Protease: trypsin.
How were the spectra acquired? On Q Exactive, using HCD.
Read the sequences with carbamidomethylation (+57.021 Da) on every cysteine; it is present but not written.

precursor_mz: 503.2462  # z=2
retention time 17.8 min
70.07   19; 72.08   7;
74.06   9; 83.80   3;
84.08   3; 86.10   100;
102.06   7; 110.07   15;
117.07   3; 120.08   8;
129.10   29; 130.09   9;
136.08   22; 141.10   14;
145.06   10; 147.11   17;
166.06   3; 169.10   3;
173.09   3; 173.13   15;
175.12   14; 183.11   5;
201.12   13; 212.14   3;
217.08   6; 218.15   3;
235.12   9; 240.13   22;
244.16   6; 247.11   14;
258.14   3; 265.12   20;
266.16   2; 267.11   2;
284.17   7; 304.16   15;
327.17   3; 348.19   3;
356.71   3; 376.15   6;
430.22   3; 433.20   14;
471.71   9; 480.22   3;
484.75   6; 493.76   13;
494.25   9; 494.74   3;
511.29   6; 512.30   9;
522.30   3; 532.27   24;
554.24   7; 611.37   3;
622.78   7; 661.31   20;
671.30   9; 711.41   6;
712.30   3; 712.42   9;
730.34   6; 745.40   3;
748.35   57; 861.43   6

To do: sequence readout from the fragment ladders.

Precursor m/z 503.2462, charge 2+, neutral mass 1004.478 Da.

Here is the y series, read from the C-terminus and starting from water plus a proton (19.018):
y1 175.12: +156.10 = R
y2 304.16: +129.04 = E
y3 433.20: +129.04 = perhaps E
y4 532.27: +99.07 = V
y5 661.31: +129.04 = E
y6 748.35: +87.04 = S
y7 861.43: +113.08 = L/I
Whole peptide (MH+) minus the last y ion: 144.06 = maybe G + S; order not shown

b series read N-terminus first; origin at a proton (1.007):
b2 145.06: +144.05 = maybe G + S; order not shown
b3 258.14: +113.08 = L/I

These steps get as far as <144.05>LSEV<129.04>ER, leaving the gaps open. L is written for L/I.

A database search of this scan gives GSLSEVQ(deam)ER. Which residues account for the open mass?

144.05: GS, 144.053 by calculation
129.04: Q(deam), 129.043 by calculation
Its calculated mass is 1004.477 Da, and the precursor gives 1004.478.

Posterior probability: 99%
Peak assignments:
y1 175.12
y2 304.16
y3 433.20
y4 532.27
y5 661.31
y6 748.35
y7 861.43
b2 145.06
b3 258.14
y6-H2O 730.34
b3-H2O 240.13
b4-H2O 327.17
a2 117.07
int. SL-CO 173.13
int. SL-H2O 183.11
int. SL 201.12
int. SE 217.08
Imm-V 72.08
Imm-L/I 86.10
Imm-E 102.06